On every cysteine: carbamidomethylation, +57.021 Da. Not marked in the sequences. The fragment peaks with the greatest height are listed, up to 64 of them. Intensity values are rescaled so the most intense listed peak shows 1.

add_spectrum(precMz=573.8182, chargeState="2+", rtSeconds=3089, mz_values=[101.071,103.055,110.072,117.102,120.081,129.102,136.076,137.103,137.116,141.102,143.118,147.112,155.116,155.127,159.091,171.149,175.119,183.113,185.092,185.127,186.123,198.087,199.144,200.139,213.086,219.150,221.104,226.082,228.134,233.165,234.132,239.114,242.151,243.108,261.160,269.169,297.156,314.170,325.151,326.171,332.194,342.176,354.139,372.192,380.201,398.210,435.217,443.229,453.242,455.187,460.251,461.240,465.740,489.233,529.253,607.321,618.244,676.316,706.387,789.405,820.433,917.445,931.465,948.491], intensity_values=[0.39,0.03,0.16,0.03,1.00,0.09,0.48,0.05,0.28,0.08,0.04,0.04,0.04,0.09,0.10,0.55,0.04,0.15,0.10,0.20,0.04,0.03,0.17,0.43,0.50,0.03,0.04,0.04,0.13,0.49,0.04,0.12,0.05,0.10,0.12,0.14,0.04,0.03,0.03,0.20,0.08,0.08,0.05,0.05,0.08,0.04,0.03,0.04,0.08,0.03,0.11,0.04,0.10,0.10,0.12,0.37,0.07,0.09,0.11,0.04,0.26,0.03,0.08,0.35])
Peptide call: VVQNVFQFR[+10.0083] [high, 99%]
Formula: C47[13C]6H81N11[15N]4O13
Precursor error: -0.2 ppm
Intensity explained: 41%
Measured neutral mass: 1145.622 Da
Assigned peaks:
| m/z | ion |
|---|---|
| 185.127 | y1 |
| 332.194 | y2 |
| 460.251 | y3 |
| 607.321 | y4 |
| 706.387 | y5 |
| 820.433 | y6 |
| 948.491 | y7 |
| 199.144 | b2 |
| 443.229 | y3-17 |
| 931.465 | y7-17 |
| 171.149 | a2 |
| 342.176 | int(VQN) |
| 101.071 | immonium Q |
| 120.081 | immonium F |

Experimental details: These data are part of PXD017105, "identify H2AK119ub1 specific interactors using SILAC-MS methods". The sample was obtained from Homo sapiens. Experimental condition: strain: HEK293T; material: nuclear extract pull-down; extract: mononucleosome pull-down, in-gel digest; bait: H2AK119ub1 mononucleosome and unmodified H2A mononucleosome mixed. Enzyme used for proteolysis: trypsin. Instrument: Q Exactive (fragmentation by HCD).